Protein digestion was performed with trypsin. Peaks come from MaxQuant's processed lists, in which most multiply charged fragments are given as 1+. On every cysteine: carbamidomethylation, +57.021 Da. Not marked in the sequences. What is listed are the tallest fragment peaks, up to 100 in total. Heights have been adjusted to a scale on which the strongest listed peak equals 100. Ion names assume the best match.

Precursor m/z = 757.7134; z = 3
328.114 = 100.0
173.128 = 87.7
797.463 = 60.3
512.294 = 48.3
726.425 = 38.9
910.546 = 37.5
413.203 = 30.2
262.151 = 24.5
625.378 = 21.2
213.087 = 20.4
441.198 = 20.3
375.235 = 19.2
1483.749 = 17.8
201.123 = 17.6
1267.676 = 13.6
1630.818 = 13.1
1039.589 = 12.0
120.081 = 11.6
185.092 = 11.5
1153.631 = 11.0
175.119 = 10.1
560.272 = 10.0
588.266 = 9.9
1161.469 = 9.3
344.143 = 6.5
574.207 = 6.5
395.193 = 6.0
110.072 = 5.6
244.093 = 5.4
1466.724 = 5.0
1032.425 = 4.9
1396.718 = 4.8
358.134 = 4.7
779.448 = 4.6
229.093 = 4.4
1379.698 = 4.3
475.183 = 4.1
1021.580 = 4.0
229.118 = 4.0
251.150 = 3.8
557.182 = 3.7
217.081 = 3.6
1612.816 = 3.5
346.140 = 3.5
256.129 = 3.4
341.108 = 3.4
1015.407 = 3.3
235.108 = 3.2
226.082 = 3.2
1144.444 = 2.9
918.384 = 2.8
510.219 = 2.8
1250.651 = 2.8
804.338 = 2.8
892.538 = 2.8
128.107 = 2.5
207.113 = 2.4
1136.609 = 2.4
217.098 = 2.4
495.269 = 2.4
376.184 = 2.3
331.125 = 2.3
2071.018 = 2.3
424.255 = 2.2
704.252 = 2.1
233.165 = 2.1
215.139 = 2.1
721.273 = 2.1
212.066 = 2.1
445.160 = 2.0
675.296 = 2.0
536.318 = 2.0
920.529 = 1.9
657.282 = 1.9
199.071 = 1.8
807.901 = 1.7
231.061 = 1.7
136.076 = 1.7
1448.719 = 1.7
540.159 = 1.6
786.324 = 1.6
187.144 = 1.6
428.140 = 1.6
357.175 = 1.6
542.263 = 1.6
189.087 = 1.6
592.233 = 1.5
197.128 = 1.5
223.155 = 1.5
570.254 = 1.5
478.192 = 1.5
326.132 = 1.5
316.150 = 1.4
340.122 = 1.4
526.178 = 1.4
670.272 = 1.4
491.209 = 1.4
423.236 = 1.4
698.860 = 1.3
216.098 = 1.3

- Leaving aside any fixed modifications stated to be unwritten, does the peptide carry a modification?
  No, there is none to report.

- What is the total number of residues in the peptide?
  20 residues long.

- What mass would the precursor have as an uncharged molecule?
  The calculation (m/z − 1.00728) × 3 returns 2270.118 Da.

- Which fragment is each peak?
  175.119 is y1 +R | 262.151 is y2 +S | 375.235 is y3 +I | 512.294 is y4 +H | 625.378 is y5 +L | 726.425 is y6 +T | 797.463 is y7 +A | 910.546 is y8 +L | 1039.589 is y9 +E | 1153.631 is y10 +N | 1267.676 is y11 +N | 1396.718 is y12 +E | 698.860 is y12++ | 1483.749 is y13 +S | 1630.818 is y14 +F | 2071.018 is y18 | 201.123 is b2 +SL | 413.203 is b4 +PD | 495.269 is y4-NH3 | 779.448 is y7-H2O | 892.538 is y8-H2O | 1021.580 is y9-H2O | 1136.609 is y10-NH3 | 1250.651 is y11-NH3 | 1379.698 is y12-NH3 | 1466.724 is y13-NH3 | 1612.816 is y14-H2O | 395.193 is b4-H2O | 510.219 is b5-H2O | 173.128 is a2 | 185.092 is internal PD-CO | 187.144 is internal TL-CO | 189.087 is internal SE-CO | 197.128 is internal TL-H2O | 199.071 is internal SE-H2O | 207.113 is internal FS-CO | 213.087 is internal PD | 215.139 is internal TL | 216.098 is internal EN-CO | 217.081 is internal SE | 217.098 is internal FS-H2O | 223.155 is internal LH-CO | 226.082 is internal EN-H2O | 229.093 is internal NN | 229.118 is internal DI | 231.061 is internal DD | 235.108 is internal FS | 244.093 is internal EN | 251.150 is internal LH | 328.114 is internal PDD | 331.125 is internal SEN | 340.122 is internal ENN-H2O | 344.143 is internal DDI | 357.175 is internal NEL | 358.134 is internal ENN | 376.184 is internal DIF | 423.236 is internal ATLH | 441.198 is internal LPDD | 478.192 is internal FSEN | 588.266 is internal PDDIF | 675.296 is internal PDDIFS | 110.072 is immonium H | 120.081 is immonium F

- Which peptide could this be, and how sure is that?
  SLPDDIFSENNELATLHISR [near certain]

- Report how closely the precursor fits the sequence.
  The computed m/z is 757.7132; the error is therefore +0.2 ppm.

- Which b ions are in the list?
  b2 and b4.

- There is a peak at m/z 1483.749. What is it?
  m/z 1483.749: y13, the last 13 residues (SENNELATLHISR), charge 1+.